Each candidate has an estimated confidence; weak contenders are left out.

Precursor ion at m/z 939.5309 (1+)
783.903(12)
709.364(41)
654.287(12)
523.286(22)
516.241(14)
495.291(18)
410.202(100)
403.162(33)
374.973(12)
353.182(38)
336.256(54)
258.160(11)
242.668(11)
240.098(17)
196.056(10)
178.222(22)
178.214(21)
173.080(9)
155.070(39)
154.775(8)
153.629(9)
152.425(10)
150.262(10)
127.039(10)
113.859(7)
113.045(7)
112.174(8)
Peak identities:
- 240.098: b2 +[Gln->pyro-Glu]-QQ
- 353.182: b3 +L
- 410.202: b4 +G
- 523.286: b5 +L
- 709.364: b6 +W
- 495.291: a5
Best hit: [Gln->pyro-Glu]-QQLGLWVI
How sure: 0.99
Not ruled out: n/a
Mods: cyclisation to pyroglutamate on the N-terminus | Elemental formula: C46H70N10O11 | Theoretical neutral mass: 938.5226 Da | Precursor error: +1.1 ppm | Share of listed intensity explained: 42% | Bond coverage: 5 of 7 | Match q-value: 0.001 | Protein: Zinc transporter ZIP13 (SLC39A13, Q96H72) | Position in protein: 149-156 | Protein's organism: Homo sapiens | Measured neutral mass: 938.524 Da | Stretches of unproven order: Q1-Q2, V7-I8

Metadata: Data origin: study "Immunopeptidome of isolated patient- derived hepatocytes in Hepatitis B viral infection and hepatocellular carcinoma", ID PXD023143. The sample was prepared from Homo sapiens. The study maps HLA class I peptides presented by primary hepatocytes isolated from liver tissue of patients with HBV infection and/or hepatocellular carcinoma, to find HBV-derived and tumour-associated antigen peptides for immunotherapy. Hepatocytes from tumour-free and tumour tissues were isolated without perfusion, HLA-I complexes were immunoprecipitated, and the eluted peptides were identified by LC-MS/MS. Experimental condition: extract: HLA-I bound peptides (immunoprecipitation). A protease was not used on the sample before the peptides were measured. The mass spectrometer used was Orbitrap Fusion Lumos, with HCD as the fragmentation method.